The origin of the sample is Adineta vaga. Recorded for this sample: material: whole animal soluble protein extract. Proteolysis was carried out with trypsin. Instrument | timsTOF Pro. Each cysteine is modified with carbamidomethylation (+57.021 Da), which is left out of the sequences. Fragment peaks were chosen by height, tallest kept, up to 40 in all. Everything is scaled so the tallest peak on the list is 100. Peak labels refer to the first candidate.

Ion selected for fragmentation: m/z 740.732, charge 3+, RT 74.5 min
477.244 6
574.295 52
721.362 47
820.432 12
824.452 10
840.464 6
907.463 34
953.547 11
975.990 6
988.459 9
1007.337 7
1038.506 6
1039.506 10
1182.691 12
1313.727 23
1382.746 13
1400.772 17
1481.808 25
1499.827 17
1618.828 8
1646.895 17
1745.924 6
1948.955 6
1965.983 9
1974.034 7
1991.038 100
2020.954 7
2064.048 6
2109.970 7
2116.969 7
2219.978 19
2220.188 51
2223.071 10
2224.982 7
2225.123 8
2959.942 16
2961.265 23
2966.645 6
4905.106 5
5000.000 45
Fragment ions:
ion	m/z
y4	477.244
y5	574.295
y6	721.362
y7	820.432
y8	907.463
y9	1038.506
b10	1182.691
b11	1313.727
b12-18	1382.746
b12	1400.772
b13-18	1481.808
b13	1499.827
y14	1618.828
b14	1646.895
y17-17	1974.034
y17	1991.038
p	2220.188
First choice: TKPFKPLEQLMSVFPSQSR - 90%
Mods: none | Calculated monoisotopic mass: 2219.1773 Da | Matched intensity: 65% | Bond coverage: 8 of 18 | Neutral mass: 2219.174 Da